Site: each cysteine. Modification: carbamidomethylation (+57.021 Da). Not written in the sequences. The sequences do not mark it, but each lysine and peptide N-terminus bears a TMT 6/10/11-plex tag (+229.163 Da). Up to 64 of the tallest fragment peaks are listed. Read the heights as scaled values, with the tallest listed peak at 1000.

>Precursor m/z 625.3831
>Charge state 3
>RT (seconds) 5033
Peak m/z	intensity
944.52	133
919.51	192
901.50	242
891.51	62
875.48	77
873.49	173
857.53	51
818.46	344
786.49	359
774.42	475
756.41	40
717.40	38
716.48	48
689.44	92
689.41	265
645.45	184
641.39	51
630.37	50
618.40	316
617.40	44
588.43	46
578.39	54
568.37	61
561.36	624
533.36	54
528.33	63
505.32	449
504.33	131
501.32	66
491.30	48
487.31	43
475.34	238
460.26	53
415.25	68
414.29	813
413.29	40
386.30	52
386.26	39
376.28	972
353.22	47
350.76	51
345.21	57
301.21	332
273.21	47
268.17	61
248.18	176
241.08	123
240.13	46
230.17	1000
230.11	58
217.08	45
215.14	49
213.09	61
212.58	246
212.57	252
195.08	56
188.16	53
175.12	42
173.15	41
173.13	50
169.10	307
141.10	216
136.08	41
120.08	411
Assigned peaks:
m/z 376.28: y1
m/z 475.34: y2
m/z 588.43: y3
m/z 645.45: y4
m/z 716.48: y5
m/z 301.21: b1
m/z 414.29: b2
m/z 501.32: b3
m/z 630.37: b4
m/z 717.40: b5
m/z 774.42: b6
m/z 873.49: b7
m/z 944.52: b8
m/z 756.41: b6-H2O
m/z 273.21: a1
m/z 386.30: a2
m/z 230.11: int. TAG
m/z 230.17: cleaved tag
Possible sequences:
  AISESGVALTAGLVK - near certain
Modified residues: only the fixed ones | Elemental formula: C78[13C]8H150N18[15N]2O25 | Monoisotopic mass: 1873.1290 Da | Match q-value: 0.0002 | Observed mass: 1873.127 Da | Order not fixed by the main ion series: L9-T10

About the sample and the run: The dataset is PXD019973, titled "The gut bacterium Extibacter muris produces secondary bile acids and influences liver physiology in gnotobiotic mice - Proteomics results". The sample was taken from Mus musculus. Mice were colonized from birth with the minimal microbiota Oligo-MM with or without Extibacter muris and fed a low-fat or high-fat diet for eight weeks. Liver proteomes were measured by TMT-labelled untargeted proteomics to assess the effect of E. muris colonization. Experimental condition: material: liver. Proteolytic enzyme: trypsin. The mass spectrometer was Q Exactive HF.